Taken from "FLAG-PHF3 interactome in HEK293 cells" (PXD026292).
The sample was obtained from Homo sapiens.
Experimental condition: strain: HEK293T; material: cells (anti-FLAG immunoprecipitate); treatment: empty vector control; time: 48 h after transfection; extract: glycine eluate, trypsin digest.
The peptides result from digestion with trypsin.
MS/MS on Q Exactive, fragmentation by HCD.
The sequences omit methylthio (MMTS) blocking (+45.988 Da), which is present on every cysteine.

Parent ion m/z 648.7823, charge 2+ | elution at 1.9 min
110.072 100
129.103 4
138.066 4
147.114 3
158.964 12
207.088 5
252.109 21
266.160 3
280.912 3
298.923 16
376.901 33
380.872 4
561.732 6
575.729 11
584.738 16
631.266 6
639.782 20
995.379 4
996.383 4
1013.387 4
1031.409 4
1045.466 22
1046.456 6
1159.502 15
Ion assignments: [(147.114, "y1 +K"), (1045.466, "y8"), (1159.502, "y9 +N"), (252.109, "b2 +HN"), (575.729, "b9++"), (129.103, "y1-H2O"), (639.782, "precursor-H2O++"), (110.072, "imm. H")]
Sequences that fit:
1. HNEIHYKCGK with a sodium ion in place of a proton (+21.982 Da) (unlocalised) - 40%
Precursor neutral mass: 1295.550 Da